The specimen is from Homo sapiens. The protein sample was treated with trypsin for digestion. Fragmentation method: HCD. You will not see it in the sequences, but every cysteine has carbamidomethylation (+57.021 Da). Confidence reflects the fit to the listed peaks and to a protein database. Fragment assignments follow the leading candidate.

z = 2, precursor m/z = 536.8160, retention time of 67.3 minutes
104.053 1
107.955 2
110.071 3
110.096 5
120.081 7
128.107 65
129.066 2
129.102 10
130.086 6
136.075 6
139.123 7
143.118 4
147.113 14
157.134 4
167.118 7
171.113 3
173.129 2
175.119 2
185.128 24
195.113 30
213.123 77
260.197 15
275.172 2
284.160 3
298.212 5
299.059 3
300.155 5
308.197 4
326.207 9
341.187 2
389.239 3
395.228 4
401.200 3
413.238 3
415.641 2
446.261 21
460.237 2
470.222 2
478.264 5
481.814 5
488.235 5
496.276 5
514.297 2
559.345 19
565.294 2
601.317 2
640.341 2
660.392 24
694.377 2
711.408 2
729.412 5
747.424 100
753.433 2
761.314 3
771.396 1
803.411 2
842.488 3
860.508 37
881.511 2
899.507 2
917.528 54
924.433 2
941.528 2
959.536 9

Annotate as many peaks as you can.
147.113 = y1, 260.197 = y2, 389.239 = y3, 446.261 = y4, 559.345 = y5, 660.392 = y6, 747.424 = y7, 860.508 = y8, 917.528 = y9, 213.123 = b2, 326.207 = b3, 413.238 = b4, 129.102 = y1-H2O, 130.086 = y1-NH3, 729.412 = y7-H2O, 195.113 = b2-H2O, 308.197 = b3-H2O, 395.228 = b4-H2O, 496.276 = b5-H2O, 128.107 = a1, 185.128 = a2, 298.212 = a3, 143.118 = int GL-CO, 171.113 = int GL, 300.155 = int LGE, 401.200 = int TLGE

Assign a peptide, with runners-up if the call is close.
(ac)-LGLSTLGELK
Conf.: very strong
Other candidates: none in contention

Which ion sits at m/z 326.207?
Ion: b3. m/z: 326.207. Corresponds to the first 3 residues (LGL), charge 1+.

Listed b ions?
b2, b3 and b4.

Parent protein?
Tumor protein D54 (TPD52L2, O43399), residues 81 to 90.

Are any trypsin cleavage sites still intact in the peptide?
None.